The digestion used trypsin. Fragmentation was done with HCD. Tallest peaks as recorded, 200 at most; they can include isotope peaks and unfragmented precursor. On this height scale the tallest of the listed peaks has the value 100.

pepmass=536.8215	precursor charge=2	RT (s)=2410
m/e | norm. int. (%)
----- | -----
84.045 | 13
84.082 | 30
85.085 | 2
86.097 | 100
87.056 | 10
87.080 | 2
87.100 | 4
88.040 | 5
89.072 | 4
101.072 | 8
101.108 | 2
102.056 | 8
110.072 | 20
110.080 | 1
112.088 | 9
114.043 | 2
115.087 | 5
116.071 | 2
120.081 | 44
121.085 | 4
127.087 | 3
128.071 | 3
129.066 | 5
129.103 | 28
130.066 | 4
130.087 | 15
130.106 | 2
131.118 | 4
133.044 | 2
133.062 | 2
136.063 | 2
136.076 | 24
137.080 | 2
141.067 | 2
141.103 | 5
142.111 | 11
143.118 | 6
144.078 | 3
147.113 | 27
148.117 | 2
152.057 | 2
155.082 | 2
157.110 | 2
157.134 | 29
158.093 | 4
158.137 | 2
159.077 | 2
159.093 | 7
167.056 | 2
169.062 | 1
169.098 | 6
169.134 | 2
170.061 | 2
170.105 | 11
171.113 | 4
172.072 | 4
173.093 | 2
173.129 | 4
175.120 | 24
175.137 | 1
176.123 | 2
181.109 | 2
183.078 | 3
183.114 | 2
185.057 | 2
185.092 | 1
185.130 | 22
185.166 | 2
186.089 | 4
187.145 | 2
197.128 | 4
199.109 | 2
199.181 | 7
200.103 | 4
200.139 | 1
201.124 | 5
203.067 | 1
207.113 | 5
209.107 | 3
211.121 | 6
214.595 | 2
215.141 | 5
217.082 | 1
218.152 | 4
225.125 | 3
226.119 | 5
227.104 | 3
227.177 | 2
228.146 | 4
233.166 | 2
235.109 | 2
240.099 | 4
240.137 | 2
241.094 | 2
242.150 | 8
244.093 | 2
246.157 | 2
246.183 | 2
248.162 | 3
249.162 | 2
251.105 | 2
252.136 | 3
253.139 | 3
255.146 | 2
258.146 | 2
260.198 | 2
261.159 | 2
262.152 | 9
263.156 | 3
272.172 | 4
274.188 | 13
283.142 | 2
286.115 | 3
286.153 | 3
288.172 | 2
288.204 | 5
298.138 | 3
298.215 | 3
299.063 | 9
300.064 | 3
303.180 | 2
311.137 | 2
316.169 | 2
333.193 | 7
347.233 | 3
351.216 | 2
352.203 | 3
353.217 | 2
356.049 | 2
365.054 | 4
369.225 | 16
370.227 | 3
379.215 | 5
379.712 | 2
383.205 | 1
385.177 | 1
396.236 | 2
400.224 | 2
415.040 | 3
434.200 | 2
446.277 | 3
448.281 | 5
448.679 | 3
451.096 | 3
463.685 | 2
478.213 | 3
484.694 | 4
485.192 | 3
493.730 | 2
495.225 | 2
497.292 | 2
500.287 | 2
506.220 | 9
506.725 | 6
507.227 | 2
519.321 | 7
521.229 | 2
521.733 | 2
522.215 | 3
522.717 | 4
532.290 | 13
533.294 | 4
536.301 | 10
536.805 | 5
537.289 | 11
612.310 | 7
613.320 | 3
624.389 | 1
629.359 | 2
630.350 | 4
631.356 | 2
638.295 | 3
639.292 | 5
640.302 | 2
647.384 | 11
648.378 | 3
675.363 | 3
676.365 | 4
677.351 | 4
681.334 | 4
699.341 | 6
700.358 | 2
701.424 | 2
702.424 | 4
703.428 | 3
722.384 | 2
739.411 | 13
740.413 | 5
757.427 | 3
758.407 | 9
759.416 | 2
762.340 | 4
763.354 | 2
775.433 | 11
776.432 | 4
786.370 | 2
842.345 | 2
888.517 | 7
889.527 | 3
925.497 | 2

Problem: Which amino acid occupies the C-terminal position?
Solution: Lysine (K).

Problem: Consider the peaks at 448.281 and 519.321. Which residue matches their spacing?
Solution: Gap of 71.040 observed, consistent with residue mass 71.037 for alanine (A).

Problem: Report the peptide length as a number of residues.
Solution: The peptide has 10 residues.

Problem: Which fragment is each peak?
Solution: 86.097 [imm L/I], 84.082 [imm K-NH3], 157.134 [a2], 129.103 [y1-H2O], 147.113 [y1], 185.130 [b2], 130.087 [y1-NH3], 84.045 [imm Q-NH3], 647.384 [y6], 775.433 [y7], 758.407 [y7-NH3], 101.072 [imm Q], 888.517 [y8], 519.321 [y5], 379.215 [y7-H2O++], 448.281 [y4], 87.100 [imm L/I isotope], 776.432 [y7 isotope], 630.350 [y6-NH3], 347.233 [y3], 757.427 [y7-H2O], 889.527 [y8 isotope], 298.215 [b3], 246.183 [y2], 629.359 [y6-H2O], 631.356 [y6-NH3 isotope], 759.416 [y7-NH3 isotope], 148.117 [y1 isotope], 158.137 [a2 isotope], 130.106 [y1-H2O isotope], 101.108 [imm K], 85.085 [imm K-NH3 isotope]

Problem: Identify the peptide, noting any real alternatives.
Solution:
- ALIQQATTVK - 99%

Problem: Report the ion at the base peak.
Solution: m/z 86.097, ion imm L/I, the immonium ion of leucine or isoleucine.